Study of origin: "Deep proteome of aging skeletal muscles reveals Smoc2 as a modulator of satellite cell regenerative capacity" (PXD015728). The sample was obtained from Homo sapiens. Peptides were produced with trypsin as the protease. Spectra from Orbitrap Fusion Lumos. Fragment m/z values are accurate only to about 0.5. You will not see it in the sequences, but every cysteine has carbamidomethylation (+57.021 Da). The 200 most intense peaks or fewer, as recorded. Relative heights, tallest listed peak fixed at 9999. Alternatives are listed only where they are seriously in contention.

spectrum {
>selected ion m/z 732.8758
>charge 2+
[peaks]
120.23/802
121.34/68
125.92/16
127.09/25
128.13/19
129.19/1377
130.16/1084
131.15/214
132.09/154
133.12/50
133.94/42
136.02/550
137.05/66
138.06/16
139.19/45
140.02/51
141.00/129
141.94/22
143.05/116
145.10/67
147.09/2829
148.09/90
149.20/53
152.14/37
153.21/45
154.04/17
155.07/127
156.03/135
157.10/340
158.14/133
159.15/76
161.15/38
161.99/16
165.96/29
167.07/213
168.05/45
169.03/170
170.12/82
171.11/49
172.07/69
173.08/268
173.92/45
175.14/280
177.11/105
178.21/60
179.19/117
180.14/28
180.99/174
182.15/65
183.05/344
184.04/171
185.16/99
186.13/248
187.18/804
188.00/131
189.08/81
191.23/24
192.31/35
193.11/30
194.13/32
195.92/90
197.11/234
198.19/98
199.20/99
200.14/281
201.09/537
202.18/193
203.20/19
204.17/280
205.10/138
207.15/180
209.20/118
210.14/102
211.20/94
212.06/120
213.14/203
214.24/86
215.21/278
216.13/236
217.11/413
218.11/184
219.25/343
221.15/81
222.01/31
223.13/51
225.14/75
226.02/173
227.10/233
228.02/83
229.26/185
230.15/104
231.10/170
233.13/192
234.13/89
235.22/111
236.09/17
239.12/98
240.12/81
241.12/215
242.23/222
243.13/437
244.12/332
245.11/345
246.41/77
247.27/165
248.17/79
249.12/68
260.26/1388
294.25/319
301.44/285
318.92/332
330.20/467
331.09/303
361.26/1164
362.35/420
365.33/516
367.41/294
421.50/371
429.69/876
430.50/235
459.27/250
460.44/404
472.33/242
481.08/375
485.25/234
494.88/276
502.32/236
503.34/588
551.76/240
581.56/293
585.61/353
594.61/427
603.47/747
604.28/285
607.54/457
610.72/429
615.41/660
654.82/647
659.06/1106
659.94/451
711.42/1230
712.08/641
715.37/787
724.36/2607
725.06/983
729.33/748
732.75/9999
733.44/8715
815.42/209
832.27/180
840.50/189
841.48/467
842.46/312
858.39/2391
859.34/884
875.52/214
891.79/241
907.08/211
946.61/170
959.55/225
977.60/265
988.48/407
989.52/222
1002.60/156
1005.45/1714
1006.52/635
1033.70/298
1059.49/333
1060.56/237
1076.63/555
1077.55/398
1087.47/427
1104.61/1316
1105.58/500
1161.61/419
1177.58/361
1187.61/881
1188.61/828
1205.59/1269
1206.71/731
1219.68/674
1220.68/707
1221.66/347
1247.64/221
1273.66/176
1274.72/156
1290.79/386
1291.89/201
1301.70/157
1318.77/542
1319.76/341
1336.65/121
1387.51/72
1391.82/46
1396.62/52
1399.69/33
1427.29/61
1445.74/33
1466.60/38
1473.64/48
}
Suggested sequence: KMQAQM[+15.9949]KELWR
Conf.: probable, 95%
Molecular formula: C63H105N19O17S2
Precursor mass error: -0.5 ppm
Share of listed intensity explained: 15%
Bond coverage: 6 of 10
From protein: Myosin-14 (MYH14, Q7Z406)
Species: Homo sapiens
Order taken from the database: Q3-A4, Q5-K7, E8-L9
Assignments: {"175.14": "y1", "361.26": "y2", "603.47": "y4", "1205.59": "y9", "1336.65": "y10", "260.26": "b2", "459.27": "b4", "1104.61": "b9", "1290.79": "b10", "157.10": "y1-H2O", "242.23": "b2-H2O", "243.13": "b2-NH3", "1273.66": "b10-NH3", "724.36": "parent-H2O^2", "604.28": "y4 M+1", "1105.58": "b9 M+1", "1206.71": "y9 M+1", "1274.72": "b10-NH3 M+1", "1291.89": "b10 M+1"}